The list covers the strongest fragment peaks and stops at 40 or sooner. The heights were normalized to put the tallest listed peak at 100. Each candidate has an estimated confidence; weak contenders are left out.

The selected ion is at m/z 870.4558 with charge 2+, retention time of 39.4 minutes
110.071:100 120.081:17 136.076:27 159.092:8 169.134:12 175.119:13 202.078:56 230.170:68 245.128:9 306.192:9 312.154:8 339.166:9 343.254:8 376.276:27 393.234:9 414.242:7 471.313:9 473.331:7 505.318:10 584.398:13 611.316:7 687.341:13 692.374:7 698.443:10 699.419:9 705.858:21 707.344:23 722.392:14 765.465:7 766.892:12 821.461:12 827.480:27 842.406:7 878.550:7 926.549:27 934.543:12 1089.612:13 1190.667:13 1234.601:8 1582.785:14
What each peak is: 175.119 [y1 +R] | 1234.601 [y10] | 393.234 [b1 +[TMT6plex]-Y] | 722.392 [b4 +LSE] | 821.461 [b5 +V] | 934.543 [b6 +I] | 120.081 [F immonium] | 136.076 [Y immonium] | 230.170 [whole tag]
Leading candidate: [TMT6plex]-YLSEVIPFEEER
Reliability: almost certain
Runners-up: none found
Mods: a TMT 6/10/11-plex tag on the N-terminus; Elemental formula: C77[13C]4H123N16[15N]O25; Monoisotopic mass: 1738.8981 Da; Error: -0.6 ppm; Share of listed intensity explained: 26%; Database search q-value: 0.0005; Protein: YicC family protein (EU348_06065, A0A411DK90); Position in protein: 165-176; Stretches of unproven order: S3-E4, P7-E11

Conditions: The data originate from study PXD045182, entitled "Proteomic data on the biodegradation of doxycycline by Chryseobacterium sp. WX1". Species of origin: Chryseobacterium sp. P567. Sample conditions: strain: WX1; material: cells; time: 24 h; medium: doxycycline degradation medium. The protease here was trypsin. Which instrument and fragmentation? Orbitrap Exploris 480 and HCD.